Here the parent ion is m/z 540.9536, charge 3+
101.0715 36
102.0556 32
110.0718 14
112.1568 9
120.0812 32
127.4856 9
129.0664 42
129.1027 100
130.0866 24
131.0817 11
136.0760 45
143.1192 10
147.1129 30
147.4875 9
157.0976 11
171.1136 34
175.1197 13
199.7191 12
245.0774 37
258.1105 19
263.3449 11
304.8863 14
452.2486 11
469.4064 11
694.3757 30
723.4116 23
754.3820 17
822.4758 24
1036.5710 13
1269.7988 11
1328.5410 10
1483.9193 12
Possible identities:
  LGVDEADVKLEASFK (near certain, 99%)
Mods: none | Molecular formula: C72H117N17O25 | Monoisotopic mass: 1619.8407 Da | Organism: Bacillus subtilis | Neutral mass: 1619.839 Da | Order not fixed by the main ion series: V3-A6, D7-V8, L10-E11, A12-F14
Annotated peaks:
y1-H2O 129.1027
b2 171.1136
imm(F) 120.0812
imm(E) 102.0556
y1 147.1129
y6 694.3757
y1-NH3 130.0866
y7 822.4758
y14²⁺ 754.3820
y9 1036.5710
y4 452.2486
a2 143.1192

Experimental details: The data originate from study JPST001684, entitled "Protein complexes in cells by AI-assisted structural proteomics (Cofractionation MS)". The sample analysed here came from Bacillus subtilis subsp. subtilis str. 168. Experimental condition: strain: 168. The peptides come from proteins digested with trypsin. Recorded on Q Exactive.